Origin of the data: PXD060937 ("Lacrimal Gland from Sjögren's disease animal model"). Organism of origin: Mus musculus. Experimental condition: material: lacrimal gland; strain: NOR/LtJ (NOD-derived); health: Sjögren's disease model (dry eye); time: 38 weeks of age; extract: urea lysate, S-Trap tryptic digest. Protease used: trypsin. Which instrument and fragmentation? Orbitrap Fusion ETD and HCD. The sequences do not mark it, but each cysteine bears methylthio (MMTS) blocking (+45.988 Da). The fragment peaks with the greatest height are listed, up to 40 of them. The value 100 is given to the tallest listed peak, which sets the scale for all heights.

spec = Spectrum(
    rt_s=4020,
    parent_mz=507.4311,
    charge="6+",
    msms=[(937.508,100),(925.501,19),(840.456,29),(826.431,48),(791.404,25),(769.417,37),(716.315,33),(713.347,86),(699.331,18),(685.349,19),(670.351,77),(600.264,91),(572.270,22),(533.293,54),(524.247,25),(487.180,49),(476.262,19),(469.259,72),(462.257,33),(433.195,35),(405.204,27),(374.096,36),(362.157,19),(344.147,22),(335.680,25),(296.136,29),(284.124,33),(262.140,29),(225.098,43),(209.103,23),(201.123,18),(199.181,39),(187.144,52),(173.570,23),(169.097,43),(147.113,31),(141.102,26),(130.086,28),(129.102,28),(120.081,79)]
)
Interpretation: LLSHCLLVTLASHHPADFTPAVHASLDK, strong, 90%
Monoisotopic mass: 3038.5470 Da
Mass error: -1.3 ppm
Share of listed intensity explained: 87%
Residues the ladder does not order: L1-C5, T9-T19, S25-L26
Explained peaks: {"937.508": "y9", "600.264": "b5", "713.347": "b6", "120.081": "F immonium", "670.351": "y6", "469.259": "y9^2+", "533.293": "y5", "487.180": "internal-LSHC", "826.431": "b7", "169.097": "internal-PA", "225.098": "internal-SH", "199.181": "a2", "769.417": "y7", "374.096": "internal-SHC", "433.195": "internal-ASHH", "462.257": "y4", "284.124": "internal-PAD", "147.113": "y1", "262.140": "y2", "296.136": "internal-ASH", "840.456": "y8", "129.102": "y1-H2O", "130.086": "y1-NH3", "141.102": "internal-PA-CO", "335.680": "y6^2+", "209.103": "internal-HA", "572.270": "a5", "344.147": "internal-SHH-H2O", "925.501": "b8", "362.157": "internal-SHH", "476.262": "internal-PAVHA", "685.349": "a6", "201.123": "internal-LS"}